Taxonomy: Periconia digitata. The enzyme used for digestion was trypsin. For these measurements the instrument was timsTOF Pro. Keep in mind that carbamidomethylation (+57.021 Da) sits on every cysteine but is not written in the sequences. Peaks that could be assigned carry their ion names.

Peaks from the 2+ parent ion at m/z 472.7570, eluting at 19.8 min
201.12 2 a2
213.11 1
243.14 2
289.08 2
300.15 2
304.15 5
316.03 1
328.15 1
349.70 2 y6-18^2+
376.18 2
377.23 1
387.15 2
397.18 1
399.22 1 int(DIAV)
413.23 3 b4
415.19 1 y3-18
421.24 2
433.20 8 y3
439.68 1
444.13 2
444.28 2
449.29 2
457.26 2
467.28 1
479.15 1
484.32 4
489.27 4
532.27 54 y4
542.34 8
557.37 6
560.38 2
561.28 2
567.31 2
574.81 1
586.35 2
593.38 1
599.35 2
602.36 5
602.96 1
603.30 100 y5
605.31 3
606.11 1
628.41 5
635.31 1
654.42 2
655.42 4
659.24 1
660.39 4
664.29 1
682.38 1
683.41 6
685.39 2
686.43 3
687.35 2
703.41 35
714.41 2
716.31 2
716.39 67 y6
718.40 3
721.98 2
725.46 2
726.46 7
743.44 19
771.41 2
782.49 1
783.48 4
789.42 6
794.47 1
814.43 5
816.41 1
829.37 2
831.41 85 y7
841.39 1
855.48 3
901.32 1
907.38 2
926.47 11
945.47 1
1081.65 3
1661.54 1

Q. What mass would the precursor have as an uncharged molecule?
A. 943.499 Da, which is the difference m/z − 1.00728 multiplied by 2.

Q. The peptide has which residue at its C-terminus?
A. Arginine, written R.

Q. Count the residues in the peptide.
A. The peptide has 8 residues.

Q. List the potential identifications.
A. LDIAVEER
Estimated confidence: 0.99

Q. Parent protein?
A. GRIP domain-containing protein (PDIGIT_LOCUS13170, A0A9W4UTF3), residues 927 to 934.

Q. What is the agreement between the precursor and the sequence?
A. The deviation from the calculated m/z of 472.7560 is +2.1 ppm.

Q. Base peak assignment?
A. m/z 603.30 is assigned as y5, that is, the last 5 residues (AVEER), charge 1+.

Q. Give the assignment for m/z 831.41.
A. The peak at m/z 831.41 is assigned to y7, which represents the last 7 residues (DIAVEER), charge 1+.